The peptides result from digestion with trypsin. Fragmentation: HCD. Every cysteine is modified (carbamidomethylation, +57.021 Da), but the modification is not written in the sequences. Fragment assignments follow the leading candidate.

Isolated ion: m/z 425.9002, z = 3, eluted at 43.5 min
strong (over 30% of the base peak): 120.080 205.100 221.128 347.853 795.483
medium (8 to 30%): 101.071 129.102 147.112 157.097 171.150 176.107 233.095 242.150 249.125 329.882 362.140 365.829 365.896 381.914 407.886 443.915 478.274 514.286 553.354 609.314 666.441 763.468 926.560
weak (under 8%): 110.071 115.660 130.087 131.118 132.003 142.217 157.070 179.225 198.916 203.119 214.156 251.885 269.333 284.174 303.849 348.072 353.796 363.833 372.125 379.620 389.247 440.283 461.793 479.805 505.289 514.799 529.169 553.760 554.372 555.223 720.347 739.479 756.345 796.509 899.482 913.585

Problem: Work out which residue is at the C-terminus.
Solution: K (lysine).

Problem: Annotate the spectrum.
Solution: 147.112 = y1; 284.174 = y2; 553.354 = y4; 666.441 = y5; 795.483 = y6; 514.286 = y8++; 249.125 = b2; 129.102 = y1-H2O; 130.087 = y1-NH3; 389.247 = y6-H2O++; 505.289 = y8-H2O++; 221.128 = a2; 362.140 = int(TME); 110.071 = imm. H; 120.080 = imm. F

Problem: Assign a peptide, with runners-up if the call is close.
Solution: TFTMEILRHK - secure

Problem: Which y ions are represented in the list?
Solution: y1, y2, y4, y5, y6 and y8.